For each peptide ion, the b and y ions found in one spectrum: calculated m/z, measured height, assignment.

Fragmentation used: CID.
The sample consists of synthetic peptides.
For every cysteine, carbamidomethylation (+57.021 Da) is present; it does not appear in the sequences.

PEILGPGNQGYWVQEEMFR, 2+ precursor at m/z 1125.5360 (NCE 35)
[
[322.187:1] <y2>
[340.187:14] <b3>
[453.228:18] <y3>
[453.271:18] <b4>
[510.292:12] <b5>
[582.270:20] <y4>
[607.345:5] <b6>
[644.295:8] <y9++>
[664.366:15] <b7>
[672.806:6] <y10++>
[711.313:32] <y5>
[778.409:16] <b8>
[793.856:14] <y12++>
[822.367:10] <y13++>
[839.372:63] <y6>
[870.894:27] <y14++>
[899.404:87] <y15++>
[906.468:17] <b9>
[938.440:64] <y7>
[955.946:76] <y16++>
[963.489:17] <b10>
[1012.488:56] <y17++>
[1077.010:20] <y18++>
[1124.519:1] <y8>
[1287.583:20] <y9>
[1312.632:18] <b12>
[1344.604:80] <y10>
[1411.700:26] <b13>
[1472.663:32] <y11>
[1539.759:13] <b14>
[1586.706:20] <y12>
[1643.727:12] <y13>
[1668.802:5] <b15>
[1740.780:64] <y14>
[1797.801:100] <y15>
[1797.844:100] <b16>
[1910.885:13] <y16>
[1928.885:7] <b17>
]

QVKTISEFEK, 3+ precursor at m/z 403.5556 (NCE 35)
[
[147.113:12] <y1>
[212.116:6] <y3++>
[228.134:2] <b2>
[229.142:2] <b4++>
[276.637:27] <y4++>
[285.684:7] <b5++>
[320.153:100] <y5++>
[329.200:7] <b6++>
[356.229:1] <b3>
[423.224:53] <y3>
[457.277:1] <b4>
[467.256:1] <b8++>
[491.266:42] <y8++>
[531.777:14] <b9++>
[540.800:20] <y9++>
[552.266:40] <y4>
[570.361:9] <b5>
[639.298:75] <y5>
[657.393:1] <b6>
[752.383:1] <y6>
[786.436:1] <b7>
[853.430:2] <y7>
[933.504:1] <b8>
]

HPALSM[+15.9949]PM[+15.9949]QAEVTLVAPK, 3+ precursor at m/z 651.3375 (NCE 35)
[
[210.124:1] <b4++>
[235.119:7] <b2>
[244.166:18] <y2>
[253.640:1] <b5++>
[264.181:1] <y5++>
[306.156:1] <b3>
[315.203:50] <y3>
[327.157:2] <b6++>
[364.239:1] <y7++>
[375.684:10] <b7++>
[414.271:15] <y4>
[419.240:5] <b4>
[428.761:1] <y8++>
[449.202:27] <b8++>
[464.279:4] <y9++>
[506.272:6] <b5>
[513.231:37] <b9++>
[527.355:14] <y5>
[528.308:9] <y10++>
[548.749:100] <b10++>
[613.271:71] <b11++>
[628.403:46] <y6>
[650.352:1] <y12++>
[653.308:1] <b6>
[662.805:25] <b12++>
[713.329:39] <b13++>
[723.870:3] <y13++>
[727.471:39] <y7>
[767.386:6] <y14++>
[823.928:4] <y15++>
[856.514:92] <y8>
[897.396:7] <b8>
[907.973:7] <y17++>
[927.551:38] <y9>
[1025.454:4] <b9>
[1055.609:26] <y10>
[1096.491:3] <b10>
[1202.645:1] <y11>
[1225.534:1] <b11>
[1299.698:1] <y12>
]

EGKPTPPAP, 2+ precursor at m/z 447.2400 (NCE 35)
[
[187.071:5] <b2>
[187.108:5] <y2>
[284.160:3] <y3>
[315.166:3] <b3>
[354.190:4] <b7++>
[354.208:4] <y7++>
[381.213:85] <y4>
[389.708:13] <b8++>
[412.219:1] <b4>
[513.267:14] <b5>
[579.314:11] <y6>
[610.320:1] <b6>
[707.372:3] <b7>
[707.409:3] <y7>
[764.430:1] <y8>
[778.409:100] <b8>
]

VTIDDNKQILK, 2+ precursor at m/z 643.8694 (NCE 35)
[
[201.123:7] <b2>
[260.197:11] <y2>
[314.207:2] <b3>
[315.221:7] <y5++>
[372.242:9] <y6++>
[373.281:8] <y3>
[393.703:1] <b7++>
[429.234:11] <b4>
[429.756:11] <y7++>
[487.269:17] <y8++>
[501.340:15] <y4>
[514.275:11] <b9++>
[543.811:100] <y9++>
[544.261:36] <b5>
[570.817:7] <b10++>
[594.335:75] <y10++>
[629.434:14] <y5>
[658.304:3] <b6>
[743.477:24] <y6>
[786.399:6] <b7>
[858.504:24] <y7>
[914.458:15] <b8>
[973.531:51] <y8>
[1027.542:29] <b9>
[1086.615:28] <y9>
[1140.626:23] <b10>
[1187.663:1] <y10>
]

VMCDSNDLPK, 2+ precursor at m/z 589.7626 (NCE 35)
[
[231.116:17] <b2>
[244.166:23] <y2>
[337.179:1] <y6++>
[357.250:10] <y3>
[391.147:14] <b3>
[472.277:4] <y4>
[474.708:49] <y8++>
[506.174:6] <b4>
[540.228:28] <y9++>
[673.352:9] <y6>
[707.249:2] <b6>
[788.378:27] <y7>
[822.276:7] <b7>
[935.360:35] <b8>
[948.409:100] <y8>
[1032.412:4] <b9>
[1079.450:1] <y9>
]

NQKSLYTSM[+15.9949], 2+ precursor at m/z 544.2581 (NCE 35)
[
[166.053:48] <y1>
[243.109:30] <b2>
[253.085:37] <y2>
[286.164:1] <b5++>
[354.133:75] <y3>
[367.695:1] <b6++>
[371.204:9] <b3>
[418.219:1] <b7++>
[423.207:5] <y7++>
[458.236:18] <b4>
[461.735:19] <b8++>
[487.237:72] <y8++>
[517.196:100] <y4>
[571.320:58] <b5>
[630.280:15] <y5>
[717.312:35] <y6>
[734.383:95] <b6>
[835.431:45] <b7>
[845.407:68] <y7>
[922.463:78] <b8>
[973.466:7] <y8>
]

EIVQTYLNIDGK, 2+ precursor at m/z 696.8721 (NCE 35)
[
[204.134:5] <y2>
[243.134:12] <b2>
[319.161:21] <y3>
[330.190:2] <y6++>
[342.202:11] <b3>
[432.245:18] <y4>
[462.245:3] <y8++>
[470.261:11] <b4>
[526.275:27] <y9++>
[546.288:61] <y5>
[571.309:17] <b5>
[575.809:61] <y10++>
[632.351:11] <y11++>
[659.372:89] <y6>
[734.372:11] <b6>
[822.436:73] <y7>
[847.456:16] <b7>
[923.483:100] <y8>
[961.499:7] <b8>
[1051.542:52] <y9>
[1074.583:13] <b9>
[1150.610:30] <y10>
[1189.610:7] <b10>
[1246.631:4] <b11>
[1263.694:1] <y11>
]